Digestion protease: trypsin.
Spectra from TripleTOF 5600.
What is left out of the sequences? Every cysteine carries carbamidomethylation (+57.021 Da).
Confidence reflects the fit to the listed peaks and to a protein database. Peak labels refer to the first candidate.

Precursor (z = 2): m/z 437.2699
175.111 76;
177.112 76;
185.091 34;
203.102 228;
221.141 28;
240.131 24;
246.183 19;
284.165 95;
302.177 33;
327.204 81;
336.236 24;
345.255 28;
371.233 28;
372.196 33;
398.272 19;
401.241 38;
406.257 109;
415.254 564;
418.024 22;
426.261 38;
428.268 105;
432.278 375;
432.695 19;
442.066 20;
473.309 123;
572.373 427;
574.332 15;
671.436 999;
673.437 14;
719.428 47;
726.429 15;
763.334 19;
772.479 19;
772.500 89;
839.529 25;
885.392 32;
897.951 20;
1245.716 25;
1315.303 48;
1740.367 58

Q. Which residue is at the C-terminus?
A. Lysine, i.e. K.

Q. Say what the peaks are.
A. 246.183 [y2 +VK] | 473.309 [y4 +LN] | 572.373 [y5 +V] | 671.436 [y6 +V] | 336.236 [y6 2+] | 772.500 [y7 +T] | 203.102 [b2 +TT] | 302.177 [b3 +V] | 401.241 [b4 +V] | 185.091 [b2-H2O] | 284.165 [b3-H2O] | 175.111 [a2] | 428.268 [precursor-H2O 2+] | 327.204 [internal VLN]

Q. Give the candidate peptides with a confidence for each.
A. TTVVLNVK
Match probability: 0.99

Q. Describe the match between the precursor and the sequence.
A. We calculate m/z 437.2738, so the error is -9.0 ppm.